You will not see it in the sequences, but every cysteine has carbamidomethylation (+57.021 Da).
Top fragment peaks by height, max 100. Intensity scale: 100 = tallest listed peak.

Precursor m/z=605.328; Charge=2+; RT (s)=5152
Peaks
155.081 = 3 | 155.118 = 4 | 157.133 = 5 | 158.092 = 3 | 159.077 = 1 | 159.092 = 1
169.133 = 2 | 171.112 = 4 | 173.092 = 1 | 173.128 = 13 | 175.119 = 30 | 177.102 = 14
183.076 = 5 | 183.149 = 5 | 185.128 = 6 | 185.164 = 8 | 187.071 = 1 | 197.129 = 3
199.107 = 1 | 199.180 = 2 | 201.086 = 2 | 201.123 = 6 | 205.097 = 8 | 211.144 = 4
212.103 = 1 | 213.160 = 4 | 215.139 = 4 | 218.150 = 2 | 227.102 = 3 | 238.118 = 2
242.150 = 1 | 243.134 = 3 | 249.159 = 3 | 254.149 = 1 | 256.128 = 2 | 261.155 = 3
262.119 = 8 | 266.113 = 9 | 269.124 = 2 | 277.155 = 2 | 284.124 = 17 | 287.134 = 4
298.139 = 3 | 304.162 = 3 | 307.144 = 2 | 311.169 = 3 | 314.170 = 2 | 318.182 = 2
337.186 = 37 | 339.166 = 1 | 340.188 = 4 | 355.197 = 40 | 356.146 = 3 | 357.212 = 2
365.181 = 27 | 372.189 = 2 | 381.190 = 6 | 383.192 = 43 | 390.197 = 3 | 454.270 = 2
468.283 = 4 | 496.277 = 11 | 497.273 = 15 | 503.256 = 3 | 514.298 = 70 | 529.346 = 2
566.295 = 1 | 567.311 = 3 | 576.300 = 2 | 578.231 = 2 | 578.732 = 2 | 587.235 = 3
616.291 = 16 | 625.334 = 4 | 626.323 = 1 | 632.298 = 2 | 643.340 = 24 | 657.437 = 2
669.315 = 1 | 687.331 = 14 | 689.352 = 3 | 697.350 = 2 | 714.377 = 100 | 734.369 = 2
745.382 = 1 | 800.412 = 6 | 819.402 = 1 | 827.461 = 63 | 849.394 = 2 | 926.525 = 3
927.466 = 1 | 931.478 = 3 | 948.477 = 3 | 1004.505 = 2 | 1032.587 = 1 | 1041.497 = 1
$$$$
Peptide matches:
#1 [-17.0265]-QATVIAEPLER (confident, 99%)
Modified residues: cyclisation to pyroglutamate on the N-terminus
Chemical formula: C53H88N14O18
Monoisotopic mass: 1208.6401 Da
Matched intensity: 73%
Species: Ruegeria pomeroyi
Precursor neutral mass: 1208.641 Da
Residues whose order the peaks leave open: Q1-A2, P8-L9
Fragment matches:
155.081 a(2)
157.133 int(IA-CO)
158.092 y(1)-NH3
173.092 int(AT)
173.128 int(TV-CO)
175.119 y(1)
183.076 b(2)
183.149 int(PL-CO)
185.128 int(IA)
185.164 int(VI-CO)
199.107 int(EP-CO)
201.086 int(AE)
201.123 int(TV)
211.144 int(PL)
213.160 int(VI)
215.139 int(LE-CO)
227.102 int(EP)
243.134 int(LE)
256.128 a(3)
266.113 b(3)-H2O
284.124 b(3)
287.134 y(2)-NH3
298.139 int(AEP)
304.162 y(2)
314.170 int(IAE)
340.188 int(EPL)
355.197 a(4)
365.181 b(4)-H2O
383.192 b(4)
468.283 a(5)
496.277 b(5)
497.273 y(4)-NH3
514.298 y(4)
567.311 b(6)
625.334 y(5)-H2O
643.340 y(5)
697.350 y(6)-NH3
714.377 y(6)
827.461 y(7)
926.525 y(8)
Likely interfering peptide: GFGFIAPEEGGK (2+), giving b(2) 205.097, y(3) 261.155, b(3) 262.119, y(4) 390.197, y(6) 616.291, y(7) 687.331, y(8) 800.412, b(8) 819.402, y(10) 1004.505

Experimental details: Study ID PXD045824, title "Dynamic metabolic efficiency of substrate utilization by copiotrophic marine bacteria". The study covers Alteromonas macleodii and Ruegeria pomeroyi DSS-3. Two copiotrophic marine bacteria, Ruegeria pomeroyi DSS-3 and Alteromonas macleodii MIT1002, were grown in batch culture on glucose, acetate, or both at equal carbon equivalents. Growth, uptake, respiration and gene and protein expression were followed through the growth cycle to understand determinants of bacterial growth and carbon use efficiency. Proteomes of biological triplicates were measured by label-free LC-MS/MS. Conditions of this sample: strain: DSS-3; material: cells; medium: acetate. Proteins were proteolysed with trypsin. Acquisition instrument: Orbitrap Fusion.